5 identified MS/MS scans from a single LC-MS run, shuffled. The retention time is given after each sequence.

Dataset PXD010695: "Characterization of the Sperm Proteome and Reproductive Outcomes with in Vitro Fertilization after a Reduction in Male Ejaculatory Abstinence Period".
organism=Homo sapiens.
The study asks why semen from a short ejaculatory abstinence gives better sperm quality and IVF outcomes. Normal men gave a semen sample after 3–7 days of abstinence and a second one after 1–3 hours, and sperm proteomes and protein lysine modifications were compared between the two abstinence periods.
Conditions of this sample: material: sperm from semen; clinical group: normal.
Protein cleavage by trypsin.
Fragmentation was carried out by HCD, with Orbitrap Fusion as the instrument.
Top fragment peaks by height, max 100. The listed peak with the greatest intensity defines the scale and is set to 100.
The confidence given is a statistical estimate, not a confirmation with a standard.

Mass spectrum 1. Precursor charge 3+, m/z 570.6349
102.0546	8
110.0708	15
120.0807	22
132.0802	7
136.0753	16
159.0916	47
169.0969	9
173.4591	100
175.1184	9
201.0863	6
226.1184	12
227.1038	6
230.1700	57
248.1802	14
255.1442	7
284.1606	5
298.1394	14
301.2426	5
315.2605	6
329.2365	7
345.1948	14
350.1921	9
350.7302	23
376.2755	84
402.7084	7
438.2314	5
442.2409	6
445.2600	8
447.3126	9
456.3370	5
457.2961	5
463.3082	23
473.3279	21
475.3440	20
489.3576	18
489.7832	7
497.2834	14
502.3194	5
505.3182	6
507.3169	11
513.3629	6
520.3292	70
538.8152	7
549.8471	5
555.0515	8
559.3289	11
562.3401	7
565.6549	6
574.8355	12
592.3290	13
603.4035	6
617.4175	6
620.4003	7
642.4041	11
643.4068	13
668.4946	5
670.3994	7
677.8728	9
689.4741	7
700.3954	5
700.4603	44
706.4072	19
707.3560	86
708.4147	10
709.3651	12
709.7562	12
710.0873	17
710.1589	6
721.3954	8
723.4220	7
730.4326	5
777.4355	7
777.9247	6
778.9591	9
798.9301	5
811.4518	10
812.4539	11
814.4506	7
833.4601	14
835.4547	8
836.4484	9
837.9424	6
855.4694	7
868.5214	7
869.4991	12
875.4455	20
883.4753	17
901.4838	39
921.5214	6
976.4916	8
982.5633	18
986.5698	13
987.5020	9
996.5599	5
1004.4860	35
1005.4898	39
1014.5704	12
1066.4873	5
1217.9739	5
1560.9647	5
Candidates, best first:
1) [TMT6plex]-TNFDPAEWGSK[TMT6plex] | 0.99
Annotation: 102.05 = imm. E | 120.08 = imm. F | 159.09 = imm. W | 230.17 = cleaved tag | 298.14 = internal PAE | 345.19 = y4-NH3++ | 376.28 = y1 | 445.26 = b2 | 463.31 = y2 | 502.32 = y3-H2O | 520.33 = y3 | 592.33 = b3 | 706.41 = y4 | 707.36 = b4 | 835.45 = y5 | 875.45 = b6 | 976.49 = a7 | 1004.49 = b7 | 1005.49 = b7 isotope
Recorded at 39.8 min

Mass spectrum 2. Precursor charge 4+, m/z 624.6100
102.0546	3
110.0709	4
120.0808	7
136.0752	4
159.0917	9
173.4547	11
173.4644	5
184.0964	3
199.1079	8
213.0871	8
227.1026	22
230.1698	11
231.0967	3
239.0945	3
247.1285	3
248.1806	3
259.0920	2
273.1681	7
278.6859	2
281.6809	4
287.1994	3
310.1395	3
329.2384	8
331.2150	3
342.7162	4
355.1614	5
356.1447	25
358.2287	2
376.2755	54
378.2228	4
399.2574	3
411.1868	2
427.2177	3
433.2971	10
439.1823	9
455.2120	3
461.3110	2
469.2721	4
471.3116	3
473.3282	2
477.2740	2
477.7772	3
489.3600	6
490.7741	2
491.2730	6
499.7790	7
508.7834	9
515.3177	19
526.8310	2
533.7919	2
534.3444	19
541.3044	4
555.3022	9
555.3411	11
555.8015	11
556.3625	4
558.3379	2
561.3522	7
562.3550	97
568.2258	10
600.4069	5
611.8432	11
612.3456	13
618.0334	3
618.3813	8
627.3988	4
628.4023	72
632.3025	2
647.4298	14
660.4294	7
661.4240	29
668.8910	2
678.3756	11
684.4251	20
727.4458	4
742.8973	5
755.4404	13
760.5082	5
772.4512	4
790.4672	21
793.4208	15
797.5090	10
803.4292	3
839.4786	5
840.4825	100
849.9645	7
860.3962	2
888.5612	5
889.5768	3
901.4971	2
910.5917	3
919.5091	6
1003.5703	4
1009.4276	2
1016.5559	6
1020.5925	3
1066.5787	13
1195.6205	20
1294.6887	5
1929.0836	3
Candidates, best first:
1) [TMT6plex]-VINQILTEMDGMSTK[TMT6plex]K[TMT6plex] | 0.99
Annotation: 102.05 = imm. E | 230.17 = cleaved tag | 329.24 = b1 | 376.28 = y1 | 461.31 = y4++ | 526.83 = y5++ | 555.34 = y6++ | 556.36 = b3 | 678.38 = y8++ | 684.43 = b4 | 742.90 = y9++ | 793.42 = y10++ | 797.51 = b5 | 849.96 = y11++ | 910.59 = b6
Recorded at 34.5 min

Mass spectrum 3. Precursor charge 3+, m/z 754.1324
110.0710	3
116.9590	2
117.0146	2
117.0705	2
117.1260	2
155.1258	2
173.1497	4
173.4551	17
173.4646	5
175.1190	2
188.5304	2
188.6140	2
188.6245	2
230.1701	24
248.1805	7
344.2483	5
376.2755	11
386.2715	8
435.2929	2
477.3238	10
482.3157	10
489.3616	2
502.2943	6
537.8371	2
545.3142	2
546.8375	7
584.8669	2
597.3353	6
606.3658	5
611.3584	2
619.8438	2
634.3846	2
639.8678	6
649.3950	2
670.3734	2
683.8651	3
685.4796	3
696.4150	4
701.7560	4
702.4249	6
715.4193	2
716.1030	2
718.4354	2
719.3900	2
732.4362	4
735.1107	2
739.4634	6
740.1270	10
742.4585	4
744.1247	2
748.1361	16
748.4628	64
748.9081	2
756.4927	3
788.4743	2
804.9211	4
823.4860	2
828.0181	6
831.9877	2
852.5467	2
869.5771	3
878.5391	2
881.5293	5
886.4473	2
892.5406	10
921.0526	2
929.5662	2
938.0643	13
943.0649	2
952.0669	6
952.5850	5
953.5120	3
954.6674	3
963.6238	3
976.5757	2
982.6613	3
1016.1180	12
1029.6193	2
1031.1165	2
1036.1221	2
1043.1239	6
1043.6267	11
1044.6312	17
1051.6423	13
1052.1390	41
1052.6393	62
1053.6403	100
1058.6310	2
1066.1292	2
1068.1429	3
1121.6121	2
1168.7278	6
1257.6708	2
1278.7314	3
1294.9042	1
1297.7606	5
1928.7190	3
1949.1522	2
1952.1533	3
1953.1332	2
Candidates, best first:
1) [TMT6plex]-RLVSALIGEEK[TMT6plex]ETK[TMT6plex] | 0.99
Annotation: 230.17 = cleaved tag | 376.28 = y1 | 386.27 = b1 | 435.29 = b6++ | 477.32 = y2 | 482.32 = y4++ | 537.84 = y5-H2O++ | 546.84 = y5++ | 584.87 = b9++ | 606.37 = y3 | 611.36 = y6++ | 639.87 = y7++ | 696.42 = y8++ | 739.46 = b5-NH3 | 748.14 = p-H2O+++ | 748.46 = p-NH3+++ | 756.49 = b5 | 788.47 = y10++ | 828.02 = b11++ | 831.99 = y11++ | 852.55 = b6-NH3 | 869.58 = b6 | 881.53 = y12++ | 892.54 = b12++ | 938.06 = y13++ | 943.06 = b13++ | 954.67 = a7 | 963.62 = y4 | 982.66 = b7 | 1168.73 = b9 | 1278.73 = y7 | 1297.76 = b10
Recorded at 24.4 min

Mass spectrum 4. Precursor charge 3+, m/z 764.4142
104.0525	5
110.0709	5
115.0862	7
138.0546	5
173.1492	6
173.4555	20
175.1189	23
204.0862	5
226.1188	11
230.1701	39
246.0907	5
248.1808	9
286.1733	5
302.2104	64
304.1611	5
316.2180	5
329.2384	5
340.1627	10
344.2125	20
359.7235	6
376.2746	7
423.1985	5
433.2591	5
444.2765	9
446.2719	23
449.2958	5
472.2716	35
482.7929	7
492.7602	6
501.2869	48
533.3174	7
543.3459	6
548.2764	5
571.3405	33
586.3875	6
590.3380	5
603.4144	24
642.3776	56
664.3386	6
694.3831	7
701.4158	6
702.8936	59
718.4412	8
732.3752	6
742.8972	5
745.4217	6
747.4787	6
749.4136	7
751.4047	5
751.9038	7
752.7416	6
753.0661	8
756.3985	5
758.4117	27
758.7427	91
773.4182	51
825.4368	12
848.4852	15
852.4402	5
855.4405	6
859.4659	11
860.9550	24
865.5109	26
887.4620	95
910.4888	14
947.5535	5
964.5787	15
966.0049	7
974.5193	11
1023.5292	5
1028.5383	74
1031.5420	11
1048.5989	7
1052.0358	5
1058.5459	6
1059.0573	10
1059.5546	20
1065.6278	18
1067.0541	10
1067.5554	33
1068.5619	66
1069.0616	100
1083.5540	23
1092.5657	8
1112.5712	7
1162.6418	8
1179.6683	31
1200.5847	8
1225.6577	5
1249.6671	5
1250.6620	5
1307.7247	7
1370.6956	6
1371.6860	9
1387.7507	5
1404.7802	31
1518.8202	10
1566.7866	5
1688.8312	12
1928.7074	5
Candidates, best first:
1) [TMT6plex]-NQVAMNPQNTVFDAK[TMT6plex]R | 0.99
Annotation: 104.05 = imm. M | 175.12 = y1 | 226.12 = internal PQ | 230.17 = cleaved tag | 246.09 = internal MN | 302.21 = y3++ | 316.22 = a1 | 340.16 = internal NPQ | 344.21 = b1 | 359.72 = y4++ | 433.26 = y5++ | 444.28 = a2 | 472.27 = b2 | 482.79 = y6++ | 533.32 = y7++ | 543.35 = a3 | 571.34 = b3 | 586.39 = y3-NH3 | 590.34 = y8++ | 603.41 = y3 | 642.38 = b4 | 694.38 = y10-NH3++ | 701.42 = y4-NH3 | 702.89 = y10++ | 718.44 = y4 | 745.42 = a5 | 751.40 = y11-NH3++ | 751.90 = y11-NH3++ isotope | 756.40 = b5-NH3 | 758.41 = p-H2O+++ | 758.74 = p-NH3+++ | 773.42 = b5 | 825.44 = y12++ | 848.49 = y5-NH3 | 852.44 = y13-NH3++ | 859.47 = a6 | 860.96 = y13++ | 865.51 = y5 | 887.46 = b6 | 910.49 = y14++ | 947.55 = y6-NH3 | 964.58 = y6 | 966.00 = y15-NH3++ | 974.52 = y15++ | 1048.60 = y7-NH3 | 1059.06 = b15++ | 1059.55 = b15++ isotope | 1065.63 = y7 | 1112.57 = b8 | 1162.64 = y8-NH3 | 1179.67 = y8 | 1307.72 = y9 | 1387.75 = y10-NH3 | 1404.78 = y10 | 1518.82 = y11 | 1688.83 = b13
Recorded at 21.4 min

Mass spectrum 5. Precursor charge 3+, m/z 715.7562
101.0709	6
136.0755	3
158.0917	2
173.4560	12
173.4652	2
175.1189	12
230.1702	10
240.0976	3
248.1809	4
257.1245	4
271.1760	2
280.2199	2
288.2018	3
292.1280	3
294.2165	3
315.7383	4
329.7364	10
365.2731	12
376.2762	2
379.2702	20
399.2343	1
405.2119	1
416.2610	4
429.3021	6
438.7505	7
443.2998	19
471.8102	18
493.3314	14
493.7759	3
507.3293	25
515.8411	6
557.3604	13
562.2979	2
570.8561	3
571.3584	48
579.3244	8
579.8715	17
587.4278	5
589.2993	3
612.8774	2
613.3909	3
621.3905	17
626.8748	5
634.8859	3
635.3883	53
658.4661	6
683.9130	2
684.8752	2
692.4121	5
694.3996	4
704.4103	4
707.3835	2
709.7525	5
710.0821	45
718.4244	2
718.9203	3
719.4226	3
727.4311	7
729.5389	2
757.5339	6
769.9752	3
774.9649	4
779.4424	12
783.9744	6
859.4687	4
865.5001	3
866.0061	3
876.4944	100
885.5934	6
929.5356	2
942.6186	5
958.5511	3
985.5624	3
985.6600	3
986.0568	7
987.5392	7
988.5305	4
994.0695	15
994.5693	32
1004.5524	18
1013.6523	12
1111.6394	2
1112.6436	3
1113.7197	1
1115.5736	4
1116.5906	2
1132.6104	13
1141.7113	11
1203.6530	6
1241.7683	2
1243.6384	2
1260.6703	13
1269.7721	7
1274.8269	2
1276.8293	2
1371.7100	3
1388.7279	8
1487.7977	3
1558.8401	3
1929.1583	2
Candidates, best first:
1) [TMT6plex]-K[TMT6plex]AVQGAQQPSLYQIR | 0.99
Annotation: 101.07 = imm. Q | 136.08 = imm. Y | 158.09 = y1-NH3 | 175.12 = y1 | 230.17 = cleaved tag | 257.12 = internal QQ | 271.18 = y2-NH3 | 288.20 = y2 | 292.13 = internal YQ | 294.22 = b1++ | 329.74 = b2++ | 379.27 = b3++ | 399.23 = y3-NH3 | 405.21 = internal LYQ | 416.26 = y3 | 438.75 = y7++ | 443.30 = b4++ | 471.81 = b5++ | 493.78 = y8-H2O++ | 507.33 = b6++ | 562.30 = y4-NH3 | 571.36 = b7++ | 579.32 = y4 | 587.43 = b1 | 589.30 = internal PSLYQ | 626.87 = b8-NH3++ | 635.39 = b8++ | 658.47 = b2 | 683.91 = b9++ | 692.41 = y5 | 709.75 = p-H2O+++ | 710.08 = p-NH3+++ | 718.42 = b10-H2O++ | 718.92 = b10-NH3++ | 719.42 = b10-NH3++ isotope | 727.43 = b10++ | 729.54 = a3 | 757.53 = b3 | 774.96 = b11-H2O++ | 779.44 = y6 | 783.97 = b11++ | 859.47 = y7-NH3 | 865.50 = b12++ | 866.01 = b12++ isotope | 876.49 = y7 | 885.59 = b4 | 929.54 = b13++ | 942.62 = b5 | 985.66 = a6 | 1004.55 = y8 | 1013.65 = b6 | 1113.72 = a7 | 1132.61 = y9 | 1141.71 = b7 | 1203.65 = y10 | 1241.77 = a8 | 1243.64 = y11-NH3 | 1260.67 = y11 | 1269.77 = b8 | 1371.71 = y12-NH3 | 1388.73 = y12 | 1487.80 = y13 | 1558.84 = y14
Recorded at 19.6 min